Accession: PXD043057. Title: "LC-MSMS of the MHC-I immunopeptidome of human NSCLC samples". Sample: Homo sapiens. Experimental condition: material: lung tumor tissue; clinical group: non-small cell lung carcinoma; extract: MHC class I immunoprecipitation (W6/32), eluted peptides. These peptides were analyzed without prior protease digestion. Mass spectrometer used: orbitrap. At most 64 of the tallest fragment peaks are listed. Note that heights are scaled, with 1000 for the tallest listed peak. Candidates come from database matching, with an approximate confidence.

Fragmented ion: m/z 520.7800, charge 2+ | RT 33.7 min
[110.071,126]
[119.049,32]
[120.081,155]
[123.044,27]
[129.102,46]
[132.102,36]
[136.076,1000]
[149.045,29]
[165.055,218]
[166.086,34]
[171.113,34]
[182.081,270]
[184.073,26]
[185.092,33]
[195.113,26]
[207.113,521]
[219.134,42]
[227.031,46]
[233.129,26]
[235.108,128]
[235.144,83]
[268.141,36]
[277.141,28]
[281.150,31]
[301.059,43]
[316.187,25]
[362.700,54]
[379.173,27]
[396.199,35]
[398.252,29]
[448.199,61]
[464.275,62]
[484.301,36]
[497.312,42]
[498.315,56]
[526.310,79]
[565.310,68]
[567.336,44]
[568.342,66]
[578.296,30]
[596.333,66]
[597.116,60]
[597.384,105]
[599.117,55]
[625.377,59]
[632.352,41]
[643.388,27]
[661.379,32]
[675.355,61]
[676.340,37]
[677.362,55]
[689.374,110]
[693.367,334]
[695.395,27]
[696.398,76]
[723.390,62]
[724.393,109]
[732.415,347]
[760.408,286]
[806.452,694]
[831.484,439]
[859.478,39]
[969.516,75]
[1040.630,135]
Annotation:
- 182.081: y1
- 281.150: y2
- 565.310: y5
- 693.367: y6
- 806.452: y7
- 969.516: y8
- 235.108: b2
- 632.352: b5
- 689.374: b6
- 760.408: b7
- 859.478: b8
- 676.340: y6-NH3
- 207.113: a2
- 661.379: a6
- 732.415: a7
- 831.484: a8
- 171.113: int AV
- 398.252: int IQR
- 136.076: imm(Y)
Leading candidate: AYIQRGAVY, secure
Chemical formula: C48H73N13O13 | Monoisotopic mass: 1039.5451 Da | Mass error: +0.4 ppm | Matched intensity: 63% | Backbone bonds with an ion: 8 of 8 | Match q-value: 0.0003 | From protein: Oxidized low-density lipoprotein receptor 1 (OLR1, P78380) | Taxon: Homo sapiens